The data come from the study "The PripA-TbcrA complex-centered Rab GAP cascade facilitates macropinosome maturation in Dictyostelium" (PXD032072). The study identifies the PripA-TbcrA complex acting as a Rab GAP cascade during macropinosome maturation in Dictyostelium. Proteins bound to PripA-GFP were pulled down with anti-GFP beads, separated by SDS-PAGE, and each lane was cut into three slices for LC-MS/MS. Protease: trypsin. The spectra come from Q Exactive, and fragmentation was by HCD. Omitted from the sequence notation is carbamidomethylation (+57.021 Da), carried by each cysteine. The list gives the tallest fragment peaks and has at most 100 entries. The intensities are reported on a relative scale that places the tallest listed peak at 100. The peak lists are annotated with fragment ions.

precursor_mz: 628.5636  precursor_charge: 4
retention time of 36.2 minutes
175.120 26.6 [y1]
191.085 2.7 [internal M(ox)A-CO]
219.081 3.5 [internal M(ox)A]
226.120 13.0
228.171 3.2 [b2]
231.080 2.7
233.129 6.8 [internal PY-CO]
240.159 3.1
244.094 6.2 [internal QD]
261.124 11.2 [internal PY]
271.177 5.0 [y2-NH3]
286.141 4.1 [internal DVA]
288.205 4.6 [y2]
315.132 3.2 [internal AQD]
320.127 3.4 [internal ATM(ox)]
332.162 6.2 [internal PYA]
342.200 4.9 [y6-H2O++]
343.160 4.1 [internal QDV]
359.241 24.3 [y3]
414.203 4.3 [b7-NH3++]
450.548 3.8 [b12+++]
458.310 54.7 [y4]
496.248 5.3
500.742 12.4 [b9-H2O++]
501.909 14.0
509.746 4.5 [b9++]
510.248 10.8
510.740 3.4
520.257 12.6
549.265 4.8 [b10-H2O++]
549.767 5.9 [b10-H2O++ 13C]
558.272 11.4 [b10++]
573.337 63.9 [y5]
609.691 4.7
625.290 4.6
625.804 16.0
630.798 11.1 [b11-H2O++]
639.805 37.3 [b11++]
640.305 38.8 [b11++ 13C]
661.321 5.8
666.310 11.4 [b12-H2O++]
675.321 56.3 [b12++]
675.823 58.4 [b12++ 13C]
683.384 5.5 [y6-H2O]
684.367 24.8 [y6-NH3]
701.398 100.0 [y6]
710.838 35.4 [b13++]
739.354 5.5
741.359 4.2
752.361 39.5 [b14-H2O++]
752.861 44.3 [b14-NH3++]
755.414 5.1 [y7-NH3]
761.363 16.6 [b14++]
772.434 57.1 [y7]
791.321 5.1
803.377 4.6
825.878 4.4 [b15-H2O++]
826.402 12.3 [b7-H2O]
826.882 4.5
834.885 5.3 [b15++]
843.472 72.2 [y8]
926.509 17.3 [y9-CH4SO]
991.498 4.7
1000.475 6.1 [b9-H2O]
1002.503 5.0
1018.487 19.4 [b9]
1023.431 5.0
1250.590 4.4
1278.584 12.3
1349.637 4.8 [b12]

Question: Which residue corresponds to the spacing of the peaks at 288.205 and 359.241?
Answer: Spacing 71.036 -> alanine (A), residue mass 71.037.

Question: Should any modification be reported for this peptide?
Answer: Yes, specifically oxidation on M15.

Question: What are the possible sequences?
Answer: VKTDRDESSPYAATM(ox)AAQDVALR
Match probability: 0.99

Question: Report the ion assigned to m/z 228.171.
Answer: m/z 228.171 is assigned as b2, that is, the first 2 residues (VK), charge 1+.